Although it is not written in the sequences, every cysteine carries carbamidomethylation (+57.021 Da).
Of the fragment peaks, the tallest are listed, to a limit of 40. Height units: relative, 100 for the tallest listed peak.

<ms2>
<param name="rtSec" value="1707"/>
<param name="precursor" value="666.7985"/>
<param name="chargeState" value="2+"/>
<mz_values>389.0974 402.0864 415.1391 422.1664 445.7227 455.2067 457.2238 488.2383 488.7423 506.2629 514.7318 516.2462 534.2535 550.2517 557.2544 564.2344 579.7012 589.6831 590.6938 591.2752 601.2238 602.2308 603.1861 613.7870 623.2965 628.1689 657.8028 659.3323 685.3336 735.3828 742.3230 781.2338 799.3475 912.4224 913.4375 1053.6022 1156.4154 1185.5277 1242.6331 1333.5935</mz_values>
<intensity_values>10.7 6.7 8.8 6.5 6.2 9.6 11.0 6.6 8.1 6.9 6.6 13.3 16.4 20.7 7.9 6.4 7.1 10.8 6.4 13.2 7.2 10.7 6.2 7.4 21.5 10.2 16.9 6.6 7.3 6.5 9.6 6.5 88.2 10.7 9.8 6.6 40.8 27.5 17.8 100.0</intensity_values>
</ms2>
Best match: FSADLGWQ[Deamidated]DHR
Match confidence: 25%
Competing matches: FSADLGWQDHR[Deamidated], 10%
These differ only in where the modification sits.
Peak labels, assuming the first: a(5) at 506.26 | b(5)-H2O at 516.25 | b(5) at 534.25 | b(6) at 591.28 | precursor-H2O++ at 657.80 | y(5) at 742.32 | y(6) at 799.35 | y(7) at 912.42 | y(10) at 1185.53

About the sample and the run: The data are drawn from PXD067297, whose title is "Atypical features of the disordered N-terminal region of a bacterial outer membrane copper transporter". The analysed material came from Caulobacter vibrioides NA1000. Recorded for this sample: strain: NA1000; medium: PYE. The peptides result from digestion with trypsin. MS used: timsTOF Pro.